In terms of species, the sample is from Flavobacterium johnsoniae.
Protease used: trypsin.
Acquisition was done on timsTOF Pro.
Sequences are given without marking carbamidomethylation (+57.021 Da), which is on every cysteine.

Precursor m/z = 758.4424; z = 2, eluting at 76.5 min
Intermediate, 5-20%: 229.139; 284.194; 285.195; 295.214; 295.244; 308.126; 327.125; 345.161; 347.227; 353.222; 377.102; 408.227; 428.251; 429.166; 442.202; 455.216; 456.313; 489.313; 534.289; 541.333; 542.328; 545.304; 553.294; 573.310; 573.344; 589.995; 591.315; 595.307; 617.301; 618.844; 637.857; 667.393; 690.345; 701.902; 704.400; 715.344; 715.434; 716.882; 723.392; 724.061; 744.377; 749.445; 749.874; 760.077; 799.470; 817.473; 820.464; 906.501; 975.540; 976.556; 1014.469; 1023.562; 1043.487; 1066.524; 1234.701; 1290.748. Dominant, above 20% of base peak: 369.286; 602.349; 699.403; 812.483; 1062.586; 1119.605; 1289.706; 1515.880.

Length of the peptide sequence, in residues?
14 amino acid residues.

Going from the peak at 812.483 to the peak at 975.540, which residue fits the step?
The match is tyrosine (Y): gap 163.057, residue mass 163.063.

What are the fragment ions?
y5 = 602.349; y6 = 699.403; y7 = 812.483; y8 = 975.540; y9 = 1062.586; y10 = 1119.605; y12 = 1289.706; y13²⁺ = 701.902; b3 = 284.194; b6 = 541.333; b7 = 704.400; b8 = 817.473; b8-H2O = 799.470; parent-H2O²⁺ = 749.445; parent = 1515.880; internal-GSY = 308.126; internal-PNLEV = 553.294

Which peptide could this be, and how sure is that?
IIGIGSYIPNLEVK
Chance of being right: 0.99

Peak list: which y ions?
y5, y6, y7, y8, y9, y10, y12 and y13.